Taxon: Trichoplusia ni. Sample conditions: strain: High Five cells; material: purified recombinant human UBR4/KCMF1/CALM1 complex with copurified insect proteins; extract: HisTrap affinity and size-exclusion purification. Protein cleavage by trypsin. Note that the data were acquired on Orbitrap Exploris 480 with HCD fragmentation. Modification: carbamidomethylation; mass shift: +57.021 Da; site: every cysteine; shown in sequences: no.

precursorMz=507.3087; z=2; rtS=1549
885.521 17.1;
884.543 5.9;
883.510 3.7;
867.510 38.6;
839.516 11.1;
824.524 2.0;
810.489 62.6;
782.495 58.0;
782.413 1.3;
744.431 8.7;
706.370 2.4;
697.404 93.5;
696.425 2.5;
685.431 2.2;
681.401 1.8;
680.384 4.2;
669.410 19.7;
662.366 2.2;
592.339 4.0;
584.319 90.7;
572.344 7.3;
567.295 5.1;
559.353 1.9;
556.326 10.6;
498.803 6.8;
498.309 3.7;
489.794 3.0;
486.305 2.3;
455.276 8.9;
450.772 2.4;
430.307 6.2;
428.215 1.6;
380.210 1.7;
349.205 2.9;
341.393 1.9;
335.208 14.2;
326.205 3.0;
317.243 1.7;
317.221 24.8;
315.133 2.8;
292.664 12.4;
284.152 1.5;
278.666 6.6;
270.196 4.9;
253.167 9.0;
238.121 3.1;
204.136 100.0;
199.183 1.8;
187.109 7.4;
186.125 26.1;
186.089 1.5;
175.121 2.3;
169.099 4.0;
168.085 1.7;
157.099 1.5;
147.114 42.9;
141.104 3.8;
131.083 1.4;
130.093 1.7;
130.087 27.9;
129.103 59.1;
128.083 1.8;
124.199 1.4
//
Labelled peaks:
204.136: y2+
697.404: b6+
584.319: b5+
810.489: b7+
129.103: y1-H2O+
782.495: a7+
147.114: y1+
867.510: b8+
130.087: y1-NH3+
186.125: y2-H2O+
317.221: y3+
669.410: a6+
292.664: b5++
839.516: a8+
556.326: a5+
253.167: b2-NH3+
455.276: b4+
744.431: y7+
187.109: y2-NH3+
498.803: precursor-NH3++
430.307: y4+
567.295: b5-NH3+
270.196: b2+
680.384: b6-NH3+
883.510: y8-NH3+
498.309: precursor-H2O++
349.205: b6++
315.133: int. GQE
450.772: y8++
559.353: y5+
428.215: int. GQEL
186.089: int. GQ
284.152: b5-NH3++
Sequence: IRGQELLGK
Confidence: almost certain, 99%
Monoisotopic mass: 1012.6029 Da; Precursor error: -0.1 ppm; Matched intensity: 88%; Cleavages seen: 7 of 8; Protein match: Protein 4.1 homolog isoform X1 (LOC113494423, A0A7E5VJS5); Taxon: Trichoplusia ni; Order not fixed by the main ion series: G3-Q4